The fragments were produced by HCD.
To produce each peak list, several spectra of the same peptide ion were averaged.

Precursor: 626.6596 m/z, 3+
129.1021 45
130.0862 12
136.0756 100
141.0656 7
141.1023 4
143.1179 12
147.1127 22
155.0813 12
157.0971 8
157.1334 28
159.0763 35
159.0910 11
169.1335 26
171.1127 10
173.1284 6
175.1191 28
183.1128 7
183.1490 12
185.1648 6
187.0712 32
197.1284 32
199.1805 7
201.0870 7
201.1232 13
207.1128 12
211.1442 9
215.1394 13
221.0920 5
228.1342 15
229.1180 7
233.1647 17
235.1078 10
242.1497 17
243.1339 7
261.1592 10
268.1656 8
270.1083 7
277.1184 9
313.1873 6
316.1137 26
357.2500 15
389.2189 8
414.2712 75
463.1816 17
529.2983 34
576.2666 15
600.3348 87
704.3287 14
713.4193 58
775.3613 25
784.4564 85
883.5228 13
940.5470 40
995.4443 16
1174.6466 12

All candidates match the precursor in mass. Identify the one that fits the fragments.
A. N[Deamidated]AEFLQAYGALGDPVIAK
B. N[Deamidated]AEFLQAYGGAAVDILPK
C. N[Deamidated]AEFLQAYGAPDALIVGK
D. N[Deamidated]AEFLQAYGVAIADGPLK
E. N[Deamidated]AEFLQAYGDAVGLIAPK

Option D: N[Deamidated]AEFLQAYGVAIADGPLK.

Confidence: 99%
Marked peaks:
136.08  imm(Y)
600.33  y6+
784.46  y8+
414.27  y4+
713.42  y7+
129.10  y1-H2O+
940.55  y10+
159.08  a2+
529.30  y5+
187.07  b2+
316.11  b3+
775.36  b7+
147.11  y1+
463.18  b4+
233.16  internal-FL-CO
242.15  internal-LQ
995.44  b9+
228.13  internal-GVA
357.25  y3+
576.27  b5+
704.33  b6+
883.52  y9+
1174.65  y12+
183.15  internal-PL-CO
155.08  internal-GP
207.11  internal-AY-CO
130.09  y1-NH3+
143.12  internal-VA-CO
261.16  internal-FL
171.11  internal-VA
235.11  internal-AY
277.12  internal-EF
211.14  internal-PL
389.22  internal-FLQ
157.10  internal-GV
268.17  internal-GPL
270.11  internal-DGP
201.09  internal-AE
313.19  internal-LQA
221.09  internal-YG